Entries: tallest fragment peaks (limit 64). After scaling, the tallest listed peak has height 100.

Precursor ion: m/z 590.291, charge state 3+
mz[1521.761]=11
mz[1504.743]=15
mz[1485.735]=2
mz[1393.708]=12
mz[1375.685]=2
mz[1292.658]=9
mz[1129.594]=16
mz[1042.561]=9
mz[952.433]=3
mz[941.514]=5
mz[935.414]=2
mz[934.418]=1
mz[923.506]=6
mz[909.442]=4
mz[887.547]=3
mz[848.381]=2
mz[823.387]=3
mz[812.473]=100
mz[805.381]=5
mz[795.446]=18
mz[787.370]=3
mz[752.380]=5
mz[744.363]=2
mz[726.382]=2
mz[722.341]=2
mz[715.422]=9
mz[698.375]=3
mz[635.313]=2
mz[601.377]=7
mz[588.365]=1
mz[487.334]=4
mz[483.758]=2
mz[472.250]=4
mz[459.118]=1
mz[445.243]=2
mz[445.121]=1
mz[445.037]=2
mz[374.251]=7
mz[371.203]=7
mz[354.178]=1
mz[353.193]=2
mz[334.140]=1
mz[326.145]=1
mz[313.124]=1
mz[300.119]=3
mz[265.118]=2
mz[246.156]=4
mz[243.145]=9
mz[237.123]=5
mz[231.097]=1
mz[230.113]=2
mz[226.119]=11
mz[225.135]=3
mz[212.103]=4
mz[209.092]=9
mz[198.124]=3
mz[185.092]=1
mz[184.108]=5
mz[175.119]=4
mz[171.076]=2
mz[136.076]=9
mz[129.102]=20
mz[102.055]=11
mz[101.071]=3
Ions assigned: 795.446 = y6, 1375.685 = y11, 1504.743 = y12 +E, 265.118 = b2 +TY, 129.102 = y1-H2O, 744.363 = y12-NH3++, 237.123 = a2, 102.055 = immonium E, 136.076 = immonium Y
Putative IDs:
* TYEKDHAELMEFKK (about even)
Observed mass: 1767.851 Da

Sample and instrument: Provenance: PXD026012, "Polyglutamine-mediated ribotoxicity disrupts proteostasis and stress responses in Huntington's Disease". Species in the dataset: Homo sapiens and Mus musculus. The study asks how polyglutamine-expanded huntingtin disrupts translation, leading to ribosome pausing, collisions and eIF5A depletion in Huntington's disease models. Proteomics was done on isolated polysomes, including RNase-digested polysomes, and on detergent-resistant aggregate fractions from HD mouse brain and cultured cells. The sample: method: HCD, Orbitrap MS/MS peak list (MaxQuant). Protein cleavage by trypsin. Processing: isotope clusters collapsed and converted to charge 1; other peaks left as measured.